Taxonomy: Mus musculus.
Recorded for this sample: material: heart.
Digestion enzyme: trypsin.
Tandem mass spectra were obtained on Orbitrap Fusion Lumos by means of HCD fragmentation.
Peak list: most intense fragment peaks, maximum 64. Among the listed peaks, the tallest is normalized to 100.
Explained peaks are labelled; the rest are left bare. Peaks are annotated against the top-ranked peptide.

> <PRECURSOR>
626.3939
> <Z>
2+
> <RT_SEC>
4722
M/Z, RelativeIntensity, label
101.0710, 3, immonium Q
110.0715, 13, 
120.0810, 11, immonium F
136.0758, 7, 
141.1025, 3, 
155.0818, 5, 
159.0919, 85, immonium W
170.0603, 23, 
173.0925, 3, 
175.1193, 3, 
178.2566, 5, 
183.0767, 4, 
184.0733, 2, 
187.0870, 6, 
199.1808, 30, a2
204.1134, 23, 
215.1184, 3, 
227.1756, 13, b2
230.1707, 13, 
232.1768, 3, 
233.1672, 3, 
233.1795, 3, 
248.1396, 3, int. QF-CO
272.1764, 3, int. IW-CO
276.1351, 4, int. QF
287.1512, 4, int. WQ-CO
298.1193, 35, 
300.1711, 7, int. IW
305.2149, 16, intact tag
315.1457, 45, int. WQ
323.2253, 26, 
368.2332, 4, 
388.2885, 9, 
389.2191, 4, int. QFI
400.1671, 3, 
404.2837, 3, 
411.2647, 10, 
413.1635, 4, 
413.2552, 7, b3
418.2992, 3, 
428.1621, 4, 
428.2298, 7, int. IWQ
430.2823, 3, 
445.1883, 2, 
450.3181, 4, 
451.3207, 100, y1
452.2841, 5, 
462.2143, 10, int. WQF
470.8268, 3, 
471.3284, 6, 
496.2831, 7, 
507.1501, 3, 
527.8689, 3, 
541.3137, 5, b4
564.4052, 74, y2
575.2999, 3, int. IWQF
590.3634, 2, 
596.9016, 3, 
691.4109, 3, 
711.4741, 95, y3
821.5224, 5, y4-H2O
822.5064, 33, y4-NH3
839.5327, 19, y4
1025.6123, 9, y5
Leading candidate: IIWQFIK(+304.21) [high, 95%]
Modifications: a TMTpro tag on K7; Calculated monoisotopic mass: 1250.7712 Da; Precursor mass error: +1.7 ppm; Explained intensity: 69%; Bond coverage: 5 of 6; Measured neutral mass: 1250.773 Da; Order taken from the database: none